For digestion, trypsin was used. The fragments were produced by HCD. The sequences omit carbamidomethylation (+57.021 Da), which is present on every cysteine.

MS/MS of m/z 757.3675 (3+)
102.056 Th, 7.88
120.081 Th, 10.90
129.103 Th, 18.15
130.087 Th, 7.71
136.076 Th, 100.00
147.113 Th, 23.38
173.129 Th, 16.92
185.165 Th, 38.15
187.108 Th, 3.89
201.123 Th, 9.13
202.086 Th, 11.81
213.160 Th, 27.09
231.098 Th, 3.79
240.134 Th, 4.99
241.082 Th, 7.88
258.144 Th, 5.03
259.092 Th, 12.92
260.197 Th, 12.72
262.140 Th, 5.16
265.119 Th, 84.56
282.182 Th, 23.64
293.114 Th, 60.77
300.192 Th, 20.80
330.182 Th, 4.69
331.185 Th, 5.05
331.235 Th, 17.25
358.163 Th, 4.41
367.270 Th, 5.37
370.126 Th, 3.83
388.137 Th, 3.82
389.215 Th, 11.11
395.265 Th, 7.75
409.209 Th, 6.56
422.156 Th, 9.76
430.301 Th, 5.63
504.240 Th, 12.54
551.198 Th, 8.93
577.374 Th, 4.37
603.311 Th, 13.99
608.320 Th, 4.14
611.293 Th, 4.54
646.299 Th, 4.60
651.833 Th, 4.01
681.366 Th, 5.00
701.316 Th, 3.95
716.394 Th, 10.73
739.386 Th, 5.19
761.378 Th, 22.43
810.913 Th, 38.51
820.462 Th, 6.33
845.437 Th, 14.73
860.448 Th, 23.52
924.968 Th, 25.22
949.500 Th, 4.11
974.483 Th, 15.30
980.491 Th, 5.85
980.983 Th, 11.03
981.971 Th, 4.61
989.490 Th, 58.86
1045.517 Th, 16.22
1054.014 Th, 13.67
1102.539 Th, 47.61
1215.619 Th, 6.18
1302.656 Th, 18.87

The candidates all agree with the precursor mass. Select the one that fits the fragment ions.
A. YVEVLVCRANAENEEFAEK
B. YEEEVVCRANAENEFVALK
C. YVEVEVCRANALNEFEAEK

B, which is YEEEVVCRANAENEFVALK.

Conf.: confident
Assigned peaks: Y immonium = 136.076 | a2 = 265.119 | b2 = 293.114 | y17++ = 989.490 | y14++ = 810.913 | y16++ = 924.968 | y15++ = 860.448 | y1 = 147.113 | y13++ = 761.378 | y1-H2O = 129.103 | y3 = 331.235 | y11++ = 603.311 | y18++ = 1054.014 | internal EE = 259.092 | y2 = 260.197 | y17-NH3++ = 980.983 | F immonium = 120.081 | b3 = 422.156 | b4 = 551.198 | internal EE-H2O = 241.082 | E immonium = 102.056 | y1-NH3 = 130.087 | y7 = 820.462 | y17-H2O++ = 980.491 | y4 = 430.301 | y12++ = 681.366 | internal EEV = 358.163 | y5 = 577.374 | y8 = 949.500 | internal EEE-H2O = 370.126 | internal EEE = 388.137 | internal EE-CO = 231.098